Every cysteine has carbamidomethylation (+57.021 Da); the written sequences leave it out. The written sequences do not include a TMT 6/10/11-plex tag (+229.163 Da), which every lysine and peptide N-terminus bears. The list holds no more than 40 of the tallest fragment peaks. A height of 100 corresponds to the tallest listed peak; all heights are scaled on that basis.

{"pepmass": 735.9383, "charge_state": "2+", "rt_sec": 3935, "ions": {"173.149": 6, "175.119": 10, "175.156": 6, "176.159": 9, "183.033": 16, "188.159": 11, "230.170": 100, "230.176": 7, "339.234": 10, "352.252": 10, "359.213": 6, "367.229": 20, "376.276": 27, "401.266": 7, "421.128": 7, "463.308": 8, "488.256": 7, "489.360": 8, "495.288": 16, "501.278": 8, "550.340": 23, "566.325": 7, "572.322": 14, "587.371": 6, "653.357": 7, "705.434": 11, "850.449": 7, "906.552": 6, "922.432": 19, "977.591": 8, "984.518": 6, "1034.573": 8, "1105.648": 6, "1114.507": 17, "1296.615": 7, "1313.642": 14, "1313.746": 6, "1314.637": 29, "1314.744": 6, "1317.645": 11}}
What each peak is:
| m/z | ion |
|---|---|
| 376.276 | y1 +K |
| 489.360 | y2 +L |
| 705.434 | y4 +SE |
| 367.229 | b1 +H |
| 495.288 | b2 +Q |
| 566.325 | b3 +A |
| 653.357 | b4 +S |
| 339.234 | a1 |
| 230.170 | whole tag |
Proposed sequence: HQASISELK
How sure: 99%
Modified residues: only the fixed ones; Elemental formula: C59[13C]8H113N15[15N]2O19; Calculated mass: 1469.8608 Da; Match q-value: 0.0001; Neutral mass: 1469.862 Da; Residues the ladder does not order: S6-E7

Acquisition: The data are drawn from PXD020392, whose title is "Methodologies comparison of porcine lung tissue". The sample under study is from Sus scrofa domesticus. Sample conditions: material: lung tissue; tmt mix: control and hydrogen sulfide inhalation lung samples; fraction: fraction 4. The peptides result from digestion with trypsin. Acquired on Orbitrap Fusion Lumos with HCD.